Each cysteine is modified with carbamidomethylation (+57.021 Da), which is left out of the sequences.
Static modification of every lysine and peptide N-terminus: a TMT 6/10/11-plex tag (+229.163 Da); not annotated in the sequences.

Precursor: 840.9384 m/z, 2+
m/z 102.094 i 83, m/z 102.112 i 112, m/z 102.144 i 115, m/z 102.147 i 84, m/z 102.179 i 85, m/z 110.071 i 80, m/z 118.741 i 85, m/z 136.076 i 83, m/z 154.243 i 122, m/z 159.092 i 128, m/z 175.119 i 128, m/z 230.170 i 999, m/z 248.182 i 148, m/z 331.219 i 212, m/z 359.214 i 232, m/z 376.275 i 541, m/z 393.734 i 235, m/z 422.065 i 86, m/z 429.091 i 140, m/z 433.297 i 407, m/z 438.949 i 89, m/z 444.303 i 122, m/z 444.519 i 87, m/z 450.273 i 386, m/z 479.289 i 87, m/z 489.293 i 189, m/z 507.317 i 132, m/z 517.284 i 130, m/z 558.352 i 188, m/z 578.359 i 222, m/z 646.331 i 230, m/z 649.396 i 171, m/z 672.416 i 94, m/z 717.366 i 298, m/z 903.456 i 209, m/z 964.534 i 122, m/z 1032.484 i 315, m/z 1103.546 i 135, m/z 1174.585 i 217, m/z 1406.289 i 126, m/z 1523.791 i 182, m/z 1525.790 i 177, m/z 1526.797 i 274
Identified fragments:
376.28	y1
507.32	y2
578.36	y3
649.40	y4
964.53	y6
359.21	b1
517.28	b3
646.33	b4
717.37	b5
903.46	b6
1032.48	b7
1103.55	b8
1174.59	b9
331.22	a1
489.29	a3
159.09	immonium W
230.17	cleaved tag
Peptide: EGTEAWEAAMK
Confidence in the match: secure
Monoisotopic mass: 1679.8595 Da
Mass error: +1.7 ppm
Share of listed intensity explained: 54%
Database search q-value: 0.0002
Order not shown by the fragments: G2-T3

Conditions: The biological material was derived from Rattus norvegicus. Conditions of this sample: strain: INS-1E; material: cell lysate; medium: Krebs-Ringer bicarbonate HEPES buffer; multiplexed conditions: high glucose 16.7 mM and low glucose 2.5 mM at 5, 30 and 60 min. Protein digestion was performed with trypsin. The instrument was LTQ Orbitrap Elite.